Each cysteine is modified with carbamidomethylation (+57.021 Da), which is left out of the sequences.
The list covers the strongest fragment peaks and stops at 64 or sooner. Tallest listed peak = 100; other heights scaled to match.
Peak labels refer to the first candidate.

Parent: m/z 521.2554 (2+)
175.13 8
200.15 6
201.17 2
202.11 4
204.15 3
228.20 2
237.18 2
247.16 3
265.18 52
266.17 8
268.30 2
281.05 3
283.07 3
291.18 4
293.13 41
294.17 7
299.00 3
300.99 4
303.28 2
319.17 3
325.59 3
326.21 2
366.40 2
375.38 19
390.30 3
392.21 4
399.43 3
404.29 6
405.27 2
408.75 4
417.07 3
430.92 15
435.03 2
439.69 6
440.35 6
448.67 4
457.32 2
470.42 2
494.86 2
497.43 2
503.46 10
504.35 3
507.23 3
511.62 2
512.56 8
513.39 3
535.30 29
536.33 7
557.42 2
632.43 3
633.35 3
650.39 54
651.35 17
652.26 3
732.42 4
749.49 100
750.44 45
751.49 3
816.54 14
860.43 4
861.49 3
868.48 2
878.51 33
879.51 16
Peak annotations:
175.13  y1 +R
303.28  y2 +K
404.29  y3 +T
535.30  y4 +M
650.39  y5 +D
749.49  y6 +V
375.38  y6^2
878.51  y7 +E
293.13  b2 +YE
392.21  b3 +V
507.23  b4 +D
632.43  y5-18
732.42  y6-17
860.43  y7-18
430.92  y7-18^2
265.18  a2
512.56  parent-18^2
405.27  y3 M+1
536.33  y4 M+1
651.35  y5 M+1
750.44  y6 M+1
879.51  y7 M+1
Possible sequences: {"YEVDMTKR": 0.99}
Error: +0.2 ppm | Bonds covered: 7 of 7 | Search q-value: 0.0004

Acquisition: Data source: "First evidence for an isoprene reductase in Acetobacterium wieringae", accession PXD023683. Recorded for this sample: organism: enrichment culture (Acetobacterium wieringae and Comamonas sp.); material: cells; medium: H2/bicarbonate minimal medium; treatment: isoprene; time: 10 days. Proteolysis was carried out with trypsin. For these measurements the instrument was Orbitrap Fusion Lumos and fragmentation was done by HCD. The fragment scans are low resolution (about ±0.5 m/z).